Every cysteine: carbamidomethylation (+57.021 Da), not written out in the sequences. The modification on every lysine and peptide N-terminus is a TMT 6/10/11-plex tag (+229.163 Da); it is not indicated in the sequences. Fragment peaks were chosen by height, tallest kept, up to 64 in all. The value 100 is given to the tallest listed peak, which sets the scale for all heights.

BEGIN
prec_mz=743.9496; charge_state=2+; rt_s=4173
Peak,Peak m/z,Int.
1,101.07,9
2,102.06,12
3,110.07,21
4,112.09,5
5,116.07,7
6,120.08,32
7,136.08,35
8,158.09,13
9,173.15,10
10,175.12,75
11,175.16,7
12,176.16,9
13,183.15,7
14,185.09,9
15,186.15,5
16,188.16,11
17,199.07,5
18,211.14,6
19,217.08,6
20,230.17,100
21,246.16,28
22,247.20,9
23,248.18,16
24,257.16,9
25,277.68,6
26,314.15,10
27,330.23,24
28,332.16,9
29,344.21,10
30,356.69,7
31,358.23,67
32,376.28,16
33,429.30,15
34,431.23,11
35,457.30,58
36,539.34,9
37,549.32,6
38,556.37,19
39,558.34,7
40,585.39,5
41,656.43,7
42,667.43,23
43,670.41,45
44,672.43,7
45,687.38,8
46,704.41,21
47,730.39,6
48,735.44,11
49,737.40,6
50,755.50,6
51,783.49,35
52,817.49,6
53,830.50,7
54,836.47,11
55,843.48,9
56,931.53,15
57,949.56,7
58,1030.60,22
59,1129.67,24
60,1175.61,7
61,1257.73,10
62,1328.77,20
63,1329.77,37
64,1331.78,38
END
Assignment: QVVNIPSFVVR (prob. 99%)
Formula: C66[13C]4H116N17[15N]O17; Precursor error: -1.6 ppm; Intensity explained: 62%; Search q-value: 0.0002; Source protein: Small ribosomal subunit protein uS4 (RPS9, A0A669CQK6); Location: 140-150; Species: Oreochromis niloticus; Observed mass: 1485.885 Da
Fragment ions:
101.07 → imm(Q)
112.09 → imm(R-NH3)
120.08 → imm(F)
158.09 → y1-NH3
175.12 → y1
183.15 → int(IP-CO)
185.09 → int(PS)
211.14 → int(IP)
230.17 → intact tag
257.16 → y2-NH3
314.15 → int(PSF-H2O)
330.23 → a1
332.16 → int(PSF)
358.23 → b1
429.30 → a2
431.23 → int(PSFV)
457.30 → b2
539.34 → b3-NH3
556.37 → b3
670.41 → b4
687.38 → y6-NH3
704.41 → y6
735.44 → p-NH3^2
755.50 → a5
783.49 → b5
817.49 → y7
931.53 → y8
949.56 → b7-H2O
1030.60 → y9
1129.67 → y10

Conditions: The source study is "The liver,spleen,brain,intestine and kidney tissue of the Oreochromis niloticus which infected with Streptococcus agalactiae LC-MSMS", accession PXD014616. The sample was taken from Oreochromis niloticus niloticus. The sample: fraction: 10. Enzyme: trypsin. Instrument used: Q Exactive. Fragmentation used: HCD.